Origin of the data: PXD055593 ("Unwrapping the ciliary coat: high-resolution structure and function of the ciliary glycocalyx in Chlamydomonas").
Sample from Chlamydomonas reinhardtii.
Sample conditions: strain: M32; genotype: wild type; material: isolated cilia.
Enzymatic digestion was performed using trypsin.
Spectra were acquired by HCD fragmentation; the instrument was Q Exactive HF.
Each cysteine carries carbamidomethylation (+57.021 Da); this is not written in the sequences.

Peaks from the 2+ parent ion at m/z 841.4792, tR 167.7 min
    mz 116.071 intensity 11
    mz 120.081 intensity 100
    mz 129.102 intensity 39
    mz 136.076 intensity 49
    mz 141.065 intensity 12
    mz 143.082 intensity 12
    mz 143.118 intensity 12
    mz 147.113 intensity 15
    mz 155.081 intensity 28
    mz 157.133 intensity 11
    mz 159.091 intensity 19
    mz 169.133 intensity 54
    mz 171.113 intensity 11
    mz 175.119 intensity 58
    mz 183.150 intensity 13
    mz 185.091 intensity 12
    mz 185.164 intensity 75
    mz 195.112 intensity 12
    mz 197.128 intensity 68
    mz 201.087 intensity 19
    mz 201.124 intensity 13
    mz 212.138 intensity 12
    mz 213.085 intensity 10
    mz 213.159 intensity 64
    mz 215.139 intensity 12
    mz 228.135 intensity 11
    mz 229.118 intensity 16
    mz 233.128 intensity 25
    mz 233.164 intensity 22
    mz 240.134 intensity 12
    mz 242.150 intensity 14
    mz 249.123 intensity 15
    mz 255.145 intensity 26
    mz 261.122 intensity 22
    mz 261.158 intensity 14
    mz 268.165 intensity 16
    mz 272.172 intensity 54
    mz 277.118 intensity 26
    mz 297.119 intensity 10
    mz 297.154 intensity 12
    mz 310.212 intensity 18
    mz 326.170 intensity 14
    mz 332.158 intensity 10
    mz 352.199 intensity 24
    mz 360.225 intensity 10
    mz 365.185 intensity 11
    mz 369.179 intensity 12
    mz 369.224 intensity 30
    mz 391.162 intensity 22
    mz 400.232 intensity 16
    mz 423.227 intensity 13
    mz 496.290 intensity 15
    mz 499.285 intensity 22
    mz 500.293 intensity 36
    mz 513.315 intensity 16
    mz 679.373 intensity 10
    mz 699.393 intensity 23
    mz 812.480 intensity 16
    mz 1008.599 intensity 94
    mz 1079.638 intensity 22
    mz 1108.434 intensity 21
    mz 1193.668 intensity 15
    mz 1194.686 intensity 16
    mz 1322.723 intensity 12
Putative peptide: VLFENAPVIWLQPR
How sure: very strong
Not ruled out: nothing close
Calculated monoisotopic mass: 1680.9352 Da | Precursor mass error: +5.2 ppm | Intensity explained: 59% | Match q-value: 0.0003 | Stretches of unproven order: V1-L2, P7-V8
Ion assignments:
    mz 116.071 intensity 11 "?"
    mz 120.081 intensity 100 "imm. F"
    mz 129.102 intensity 39 "?"
    mz 136.076 intensity 49 "?"
    mz 141.065 intensity 12 "?"
    mz 143.082 intensity 12 "?"
    mz 143.118 intensity 12 "?"
    mz 147.113 intensity 15 "?"
    mz 155.081 intensity 28 "?"
    mz 157.133 intensity 11 "?"
    mz 159.091 intensity 19 "imm. W"
    mz 169.133 intensity 54 "internal PV-CO"
    mz 171.113 intensity 11 "?"
    mz 175.119 intensity 58 "y1"
    mz 183.150 intensity 13 "?"
    mz 185.091 intensity 12 "?"
    mz 185.164 intensity 75 "a2"
    mz 195.112 intensity 12 "?"
    mz 197.128 intensity 68 "internal PV"
    mz 201.087 intensity 19 "?"
    mz 201.124 intensity 13 "?"
    mz 212.138 intensity 12 "?"
    mz 213.085 intensity 10 "?"
    mz 213.159 intensity 64 "b2"
    mz 215.139 intensity 12 "?"
    mz 228.135 intensity 11 "?"
    mz 229.118 intensity 16 "?"
    mz 233.128 intensity 25 "?"
    mz 233.164 intensity 22 "internal LF-CO"
    mz 240.134 intensity 12 "?"
    mz 242.150 intensity 14 "internal LQ"
    mz 249.123 intensity 15 "internal FE-CO"
    mz 255.145 intensity 26 "y2-NH3"
    mz 261.122 intensity 22 "?"
    mz 261.158 intensity 14 "internal LF"
    mz 268.165 intensity 16 "internal APV"
    mz 272.172 intensity 54 "y2"
    mz 277.118 intensity 26 "internal FE"
    mz 297.119 intensity 10 "?"
    mz 297.154 intensity 12 "?"
    mz 310.212 intensity 18 "internal PVI"
    mz 326.170 intensity 14 "?"
    mz 332.158 intensity 10 "?"
    mz 352.199 intensity 24 "?"
    mz 360.225 intensity 10 "b3"
    mz 365.185 intensity 11 "?"
    mz 369.179 intensity 12 "?"
    mz 369.224 intensity 30 "?"
    mz 391.162 intensity 22 "internal FEN"
    mz 400.232 intensity 16 "y3"
    mz 423.227 intensity 13 "?"
    mz 496.290 intensity 15 "y4-NH3"
    mz 499.285 intensity 22 "?"
    mz 500.293 intensity 36 "?"
    mz 513.315 intensity 16 "y4"
    mz 679.373 intensity 10 "?"
    mz 699.393 intensity 23 "y5"
    mz 812.480 intensity 16 "y6"
    mz 1008.599 intensity 94 "y8"
    mz 1079.638 intensity 22 "y9"
    mz 1108.434 intensity 21 "?"
    mz 1193.668 intensity 15 "y10"
    mz 1194.686 intensity 16 "?"
    mz 1322.723 intensity 12 "y11"